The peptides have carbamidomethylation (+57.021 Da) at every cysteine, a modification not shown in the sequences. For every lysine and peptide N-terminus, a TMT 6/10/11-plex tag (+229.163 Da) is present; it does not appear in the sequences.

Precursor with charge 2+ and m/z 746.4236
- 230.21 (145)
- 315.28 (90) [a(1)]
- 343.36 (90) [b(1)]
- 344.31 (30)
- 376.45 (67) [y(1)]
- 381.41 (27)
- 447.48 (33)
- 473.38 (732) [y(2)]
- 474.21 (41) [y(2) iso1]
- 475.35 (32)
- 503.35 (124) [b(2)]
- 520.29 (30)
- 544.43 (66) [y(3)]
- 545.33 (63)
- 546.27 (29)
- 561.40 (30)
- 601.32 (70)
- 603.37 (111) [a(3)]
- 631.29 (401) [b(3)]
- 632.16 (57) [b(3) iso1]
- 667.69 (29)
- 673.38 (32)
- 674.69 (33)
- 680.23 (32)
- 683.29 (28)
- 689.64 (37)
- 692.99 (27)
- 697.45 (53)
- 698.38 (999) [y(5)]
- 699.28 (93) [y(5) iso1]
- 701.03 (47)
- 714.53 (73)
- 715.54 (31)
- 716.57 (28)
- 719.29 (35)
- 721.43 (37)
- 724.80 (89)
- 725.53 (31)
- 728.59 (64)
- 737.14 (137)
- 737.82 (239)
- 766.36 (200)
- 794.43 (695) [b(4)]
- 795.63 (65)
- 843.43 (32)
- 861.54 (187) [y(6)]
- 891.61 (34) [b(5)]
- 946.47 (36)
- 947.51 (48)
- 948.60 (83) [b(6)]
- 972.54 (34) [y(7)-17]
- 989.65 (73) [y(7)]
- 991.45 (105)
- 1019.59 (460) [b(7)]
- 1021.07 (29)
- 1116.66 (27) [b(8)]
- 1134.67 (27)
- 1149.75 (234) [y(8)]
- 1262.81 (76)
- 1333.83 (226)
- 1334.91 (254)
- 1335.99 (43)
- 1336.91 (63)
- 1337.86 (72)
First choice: LCQYPGAPK (near certain)
PTMs: only the fixed ones
Molecular formula: C62[13C]8H112N14[15N]2O17S
Share of listed intensity explained: 62%
Bonds covered: 8 of 8
Protein: Root hair defective 3 gtp-binding protein (PAPYR_8142, A0ABQ8UDQ5)
Species: Paratrimastix pyriformis
Order taken from the database: none

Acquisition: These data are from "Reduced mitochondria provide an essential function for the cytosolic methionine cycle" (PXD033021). Biological source: Paratrimastix pyriformis. The digesting enzyme was trypsin. Measured on Orbitrap Fusion (CID). Fragment masses are of low resolution, good to about 0.5 m/z.